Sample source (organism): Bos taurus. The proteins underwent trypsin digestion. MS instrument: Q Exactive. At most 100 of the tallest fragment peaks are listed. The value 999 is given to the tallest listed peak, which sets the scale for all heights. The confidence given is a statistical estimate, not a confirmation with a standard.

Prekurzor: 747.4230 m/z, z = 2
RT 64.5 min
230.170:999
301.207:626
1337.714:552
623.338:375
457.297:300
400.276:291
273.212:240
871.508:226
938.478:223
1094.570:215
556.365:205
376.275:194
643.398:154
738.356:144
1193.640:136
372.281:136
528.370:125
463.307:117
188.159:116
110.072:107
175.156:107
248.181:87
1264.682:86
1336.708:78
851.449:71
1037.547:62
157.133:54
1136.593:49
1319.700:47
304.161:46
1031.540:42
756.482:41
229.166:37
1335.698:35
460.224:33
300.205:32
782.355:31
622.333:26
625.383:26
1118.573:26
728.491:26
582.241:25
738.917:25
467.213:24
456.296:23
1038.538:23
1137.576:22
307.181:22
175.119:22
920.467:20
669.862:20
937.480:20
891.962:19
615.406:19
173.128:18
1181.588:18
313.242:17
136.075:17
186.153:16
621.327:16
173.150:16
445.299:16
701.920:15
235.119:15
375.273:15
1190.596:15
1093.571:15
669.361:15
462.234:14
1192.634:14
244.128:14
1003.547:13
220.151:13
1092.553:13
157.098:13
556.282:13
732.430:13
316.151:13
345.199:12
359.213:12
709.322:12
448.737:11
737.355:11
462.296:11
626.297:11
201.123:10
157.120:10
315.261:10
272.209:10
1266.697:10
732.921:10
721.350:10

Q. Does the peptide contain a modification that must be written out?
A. Yes, it bears a TMT 6/10/11-plex tag on the N-terminus, carbamidomethylation on C8 and a TMT 6/10/11-plex tag on K10.

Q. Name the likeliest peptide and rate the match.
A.
1) (+229.16)-AVGVSIDC(+57.02)SK(+229.16) (confidence 0.99)

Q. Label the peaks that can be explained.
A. 157.10: int VG, 173.13: int SI-CO, 201.12: int SI, 230.17: tag ion, 244.13: int GVS, 273.21: a1, 301.21: b1, 316.15: int SID, 372.28: a2, 376.28: y1, 400.28: b2, 445.30: y2-H2O, 457.30: b3, 463.31: y2, 528.37: a4, 556.37: b4, 615.41: a5, 623.34: y3, 625.38: b5-H2O, 643.40: b5, 728.49: a6, 756.48: b6, 851.45: y5, 871.51: b7, 920.47: y6-H2O, 938.48: y6, 1003.55: a8, 1031.54: b8, 1037.55: y7, 1094.57: y8, 1118.57: b9, 1193.64: y9

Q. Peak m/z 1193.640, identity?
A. m/z 1193.640 is labelled y9, which refers to the last 9 residues (VGVSIDCSK), charge 1+.

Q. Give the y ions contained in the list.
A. y1, y2, y3, y5, y6, y7, y8 and y9.

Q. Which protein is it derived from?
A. Ig-like domain-containing protein (A0AAA9T0J6), residues 64 to 73.

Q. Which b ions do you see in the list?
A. b1, b2, b3, b4, b5, b6, b7, b8 and b9.